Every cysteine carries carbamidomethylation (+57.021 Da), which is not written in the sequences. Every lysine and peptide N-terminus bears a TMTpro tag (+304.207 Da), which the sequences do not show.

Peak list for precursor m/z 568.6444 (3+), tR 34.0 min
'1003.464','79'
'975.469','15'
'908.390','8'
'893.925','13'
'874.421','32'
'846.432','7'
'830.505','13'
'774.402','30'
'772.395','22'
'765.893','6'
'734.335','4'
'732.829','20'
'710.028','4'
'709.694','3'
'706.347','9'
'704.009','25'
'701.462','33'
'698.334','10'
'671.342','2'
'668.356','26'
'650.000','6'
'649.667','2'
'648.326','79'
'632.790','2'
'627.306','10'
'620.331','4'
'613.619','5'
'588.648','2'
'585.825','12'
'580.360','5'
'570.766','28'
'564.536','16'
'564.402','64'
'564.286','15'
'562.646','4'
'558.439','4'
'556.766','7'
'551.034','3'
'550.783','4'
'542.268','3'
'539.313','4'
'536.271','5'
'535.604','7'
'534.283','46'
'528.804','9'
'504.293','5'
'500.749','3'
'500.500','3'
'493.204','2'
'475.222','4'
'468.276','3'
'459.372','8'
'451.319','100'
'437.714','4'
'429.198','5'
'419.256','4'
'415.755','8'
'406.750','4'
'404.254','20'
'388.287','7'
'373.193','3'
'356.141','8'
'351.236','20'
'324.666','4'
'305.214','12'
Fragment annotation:
  451.32 y1 +K
  564.40 y2 +L
  701.46 y3 +H
  351.24 y3^2
  830.51 y4 +E
  415.76 y4^2
  528.80 y6^2 +PE
  585.83 y7^2 +N
  419.26 b1 +N
  534.28 b2 +D
  648.33 b3 +N
  874.42 b5 +PE
  1003.46 b6 +E
  570.77 b7^2 +H
  627.31 b8^2 +L
  406.75 y4-H2O^2
  620.33 a3
  846.43 a5
  975.47 a6
  562.65 p-H2O^3
  493.20 PEEH internal
  305.21 tag ion
Proposed peptide: NDNPEEHLK
Probability correct: 99%
Modified residues: only the fixed ones; Theoretical neutral mass: 1702.9135 Da; Intensity explained: 62%; Bond coverage: 7 of 8; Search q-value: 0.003; Protein match: Transport and Golgi organization protein 1 homolog (MIA3, Q5JRA6); Location: 855-863; Taxon: Homo sapiens; Precursor neutral mass: 1702.911 Da

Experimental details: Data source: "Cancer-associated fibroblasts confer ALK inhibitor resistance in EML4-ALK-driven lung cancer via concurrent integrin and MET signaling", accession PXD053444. Organism(s): Homo sapiens. Experimental condition: run type: fraction series; extract: whole proteome (no phospho-enrichment); tmt channels: vehicle (DMSO) or ALK inhibitor (AL1), monoculture or coculture with fibroblasts, 4 replicates each; fraction: 06. The digest was prepared with trypsin. Mass spectrometer used: Q Exactive.